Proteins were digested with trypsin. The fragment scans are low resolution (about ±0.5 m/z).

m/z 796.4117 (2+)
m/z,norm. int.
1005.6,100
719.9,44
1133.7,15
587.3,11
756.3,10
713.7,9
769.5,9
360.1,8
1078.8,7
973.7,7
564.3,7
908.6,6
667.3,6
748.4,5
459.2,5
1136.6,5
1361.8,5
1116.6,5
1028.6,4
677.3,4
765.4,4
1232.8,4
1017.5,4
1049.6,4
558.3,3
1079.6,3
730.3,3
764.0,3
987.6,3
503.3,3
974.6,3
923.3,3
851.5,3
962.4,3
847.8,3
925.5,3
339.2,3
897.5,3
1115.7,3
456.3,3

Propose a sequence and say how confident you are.
VMEVQPGAIQSSFAK, very strong

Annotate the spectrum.
851.5: y8, 1005.6: y10, 503.3: y10 2+, 1133.7: y11, 1232.8: y12, 1361.8: y13, 360.1: b3, 459.2: b4, 587.3: b5, 925.5: b9, 987.6: y10-H2O, 1115.7: y11-H2O, 1116.6: y11-NH3, 897.5: a9

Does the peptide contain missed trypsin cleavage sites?
No.

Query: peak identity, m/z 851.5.
The annotation at m/z 851.5 is y8, which stands for the last 8 residues (AIQSSFAK), charge 1+.

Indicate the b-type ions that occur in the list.
b3, b4, b5 and b9.

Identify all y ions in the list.
y8, y10, y11, y12 and y13.